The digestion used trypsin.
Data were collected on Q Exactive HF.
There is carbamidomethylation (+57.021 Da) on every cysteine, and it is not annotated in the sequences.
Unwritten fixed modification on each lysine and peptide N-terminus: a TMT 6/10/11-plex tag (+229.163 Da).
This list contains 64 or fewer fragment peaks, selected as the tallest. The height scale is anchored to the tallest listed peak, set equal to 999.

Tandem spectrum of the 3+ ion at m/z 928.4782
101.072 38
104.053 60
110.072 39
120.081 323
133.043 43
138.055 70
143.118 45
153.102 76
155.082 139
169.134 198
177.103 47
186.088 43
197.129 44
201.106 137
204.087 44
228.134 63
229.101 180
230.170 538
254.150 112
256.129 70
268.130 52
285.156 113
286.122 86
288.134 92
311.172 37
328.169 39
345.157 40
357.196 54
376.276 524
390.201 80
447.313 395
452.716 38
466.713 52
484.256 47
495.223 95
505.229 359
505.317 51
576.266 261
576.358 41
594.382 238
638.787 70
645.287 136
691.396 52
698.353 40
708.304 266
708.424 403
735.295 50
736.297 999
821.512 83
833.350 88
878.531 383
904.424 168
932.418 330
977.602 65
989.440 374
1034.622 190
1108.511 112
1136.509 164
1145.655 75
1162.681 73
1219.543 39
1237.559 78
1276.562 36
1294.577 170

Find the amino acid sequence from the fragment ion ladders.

The precursor ion at m/z 928.4782 carries charge 3+, so its neutral mass is 2782.413 Da.

y series, C-terminal residue first, counted from water plus a proton (19.018):
y1 376.276: +357.258 = K(+229.16)
y2 447.313: +71.037 = A
y3 594.382: +147.069 = F
y4 708.424: +114.042 = N
y5 821.512: +113.088 = L/I
y6 878.531: +57.019 = G
y7 977.602: +99.071 = V
y8 1034.622: +57.020 = G
y9 1162.681: +128.059 = Q
Gap between the last y ion and the whole peptide (MH+): 1620.74 = a gap of unknown composition

For the b series, read from the N-terminus and start from a proton (1.007):
b1 390.201: +389.194 = C(+57.02) with the terminal +229.16
b2 505.229: +115.028 = D
b3 576.266: +71.037 = A
b4 736.297: +160.031 = C(+57.02)
b5 833.350: +97.053 = P
b6 932.418: +99.068 = V
b7 989.440: +57.022 = G
b8 1136.509: +147.069 = F
b9 1237.559: +101.050 = T
b10 1294.577: +57.018 = G

b 1294.577 plus y 1162.681 differs from the neutral mass plus two protons by 327.17 = a gap of unknown composition

These steps get as far as CDACPVGFTG(327.17 Da)QGVGLNFAK, leaving the gaps open. Read L as L or I.

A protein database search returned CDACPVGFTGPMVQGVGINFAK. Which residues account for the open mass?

- PMV: calculated 327.162, observed 327.17
Peptide mass: 2782.401 Da (calculated).

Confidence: almost certain, 99%
Marked peaks:
mz,ion
376.276,y1
447.313,y2
594.382,y3
708.424,y4
821.512,y5
878.531,y6
977.602,y7
1034.622,y8
1162.681,y9
390.201,b1
505.229,b2
576.266,b3
736.297,b4
833.350,b5
932.418,b6
989.440,b7
1136.509,b8
1237.559,b9
1294.577,b10
691.396,y4-NH3
1145.655,y9-NH3
1219.543,b9-H2O
1276.562,b10-H2O
708.304,a4
904.424,a6
1108.511,a8
155.082,int(GP)
169.134,int(PV-CO)
186.088,int(QG)
197.129,int(PV)
201.106,int(PM-CO)
228.134,int(VQ)
229.101,int(PM)
254.150,int(PVG)
256.129,int(TGP)
285.156,int(VQG)
286.122,int(GPM)
328.169,int(PMV)
101.072,immonium Q
104.053,immonium M
120.081,immonium F
133.043,immonium C(cam)
230.170,intact tag